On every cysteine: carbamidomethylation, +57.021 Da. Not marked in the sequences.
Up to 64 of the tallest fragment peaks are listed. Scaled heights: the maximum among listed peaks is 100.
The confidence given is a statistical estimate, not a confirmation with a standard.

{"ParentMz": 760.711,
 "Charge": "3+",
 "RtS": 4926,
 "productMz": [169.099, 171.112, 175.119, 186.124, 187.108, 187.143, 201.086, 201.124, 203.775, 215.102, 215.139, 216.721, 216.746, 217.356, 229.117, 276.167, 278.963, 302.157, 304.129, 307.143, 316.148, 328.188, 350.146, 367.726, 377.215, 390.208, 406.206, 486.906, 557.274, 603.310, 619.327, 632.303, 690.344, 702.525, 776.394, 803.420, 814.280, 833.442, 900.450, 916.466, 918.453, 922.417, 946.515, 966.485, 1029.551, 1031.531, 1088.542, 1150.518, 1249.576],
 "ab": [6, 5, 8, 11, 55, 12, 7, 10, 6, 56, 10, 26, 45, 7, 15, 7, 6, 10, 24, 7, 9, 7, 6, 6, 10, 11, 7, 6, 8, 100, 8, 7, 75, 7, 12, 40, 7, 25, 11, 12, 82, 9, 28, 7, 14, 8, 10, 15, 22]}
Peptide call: DVLPDHVGIMDGIDLSPETTR 99%
PTMs: none | Formula: C97H158N26O35S | Share of listed intensity explained: 65% | Bonds covered: 13 of 20 | Source protein: EPM2A interacting protein 1 (EPM2AIP1, A0AAA9T2N9) | Position in protein: 132-152 | Taxon: Bos taurus
Explained peaks: 175.119 -> y1; 276.167 -> y2; 377.215 -> y3; 603.310 -> y5; 302.157 -> y5++; 690.344 -> y6; 803.420 -> y7; 918.453 -> y8; 1031.531 -> y9; 1088.542 -> y10; 215.102 -> b2; 328.188 -> b3; 776.394 -> b7; 946.515 -> b9; 1249.576 -> b12; 900.450 -> y8-H2O; 187.108 -> a2; 171.112 -> internal-GI; 201.124 -> internal-LS; 229.117 -> internal-ID; 316.148 -> internal-DLS; 350.146 -> internal-PDH

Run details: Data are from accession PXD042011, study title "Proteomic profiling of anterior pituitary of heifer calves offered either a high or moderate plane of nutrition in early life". The biological material was derived from Bos taurus. Experimental condition: material: anterior pituitary; treatment: high plane of nutrition; time: 21 weeks of age. Digest: trypsin. Fragmentation by HCD; spectra measured on Q Exactive HF.